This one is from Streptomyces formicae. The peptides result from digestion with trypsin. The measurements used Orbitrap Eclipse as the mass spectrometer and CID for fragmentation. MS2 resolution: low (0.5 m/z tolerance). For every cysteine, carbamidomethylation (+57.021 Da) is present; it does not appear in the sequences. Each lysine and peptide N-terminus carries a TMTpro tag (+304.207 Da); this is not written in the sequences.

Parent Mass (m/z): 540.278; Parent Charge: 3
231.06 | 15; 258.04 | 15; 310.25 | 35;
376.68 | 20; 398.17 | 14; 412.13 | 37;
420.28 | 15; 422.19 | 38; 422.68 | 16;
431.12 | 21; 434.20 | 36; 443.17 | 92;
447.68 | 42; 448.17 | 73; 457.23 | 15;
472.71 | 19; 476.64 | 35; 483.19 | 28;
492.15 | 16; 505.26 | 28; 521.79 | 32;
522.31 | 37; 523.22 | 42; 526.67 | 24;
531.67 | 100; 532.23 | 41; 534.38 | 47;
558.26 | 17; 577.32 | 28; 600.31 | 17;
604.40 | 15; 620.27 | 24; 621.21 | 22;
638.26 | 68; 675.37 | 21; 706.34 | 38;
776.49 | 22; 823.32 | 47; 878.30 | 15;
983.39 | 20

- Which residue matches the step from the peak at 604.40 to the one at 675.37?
  The residue mass of alanine (A) is 71.04, which matches the gap of 70.97.

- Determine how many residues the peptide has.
  It contains 11 residues.

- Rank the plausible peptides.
  DALATHELCER
How sure: 99%

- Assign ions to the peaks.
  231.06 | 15 none; 258.04 | 15 none; 310.25 | 35 none;
376.68 | 20 none; 398.17 | 14 none; 412.13 | 37 none;
420.28 | 15 b1+; 422.19 | 38 y6++; 422.68 | 16 none;
431.12 | 21 none; 434.20 | 36 none; 443.17 | 92 none;
447.68 | 42 none; 448.17 | 73 none; 457.23 | 15 b6++;
472.71 | 19 y7++; 476.64 | 35 none; 483.19 | 28 none;
492.15 | 16 none; 505.26 | 28 none; 521.79 | 32 b7++;
522.31 | 37 none; 523.22 | 42 none; 526.67 | 24 none;
531.67 | 100 none; 532.23 | 41 none; 534.38 | 47 p-H2O+++;
558.26 | 17 none; 577.32 | 28 y4+; 600.31 | 17 y10++;
604.40 | 15 b3+; 620.27 | 24 none; 621.21 | 22 none;
638.26 | 68 none; 675.37 | 21 b4+; 706.34 | 38 y5+;
776.49 | 22 b5+; 823.32 | 47 none; 878.30 | 15 none;
983.39 | 20 none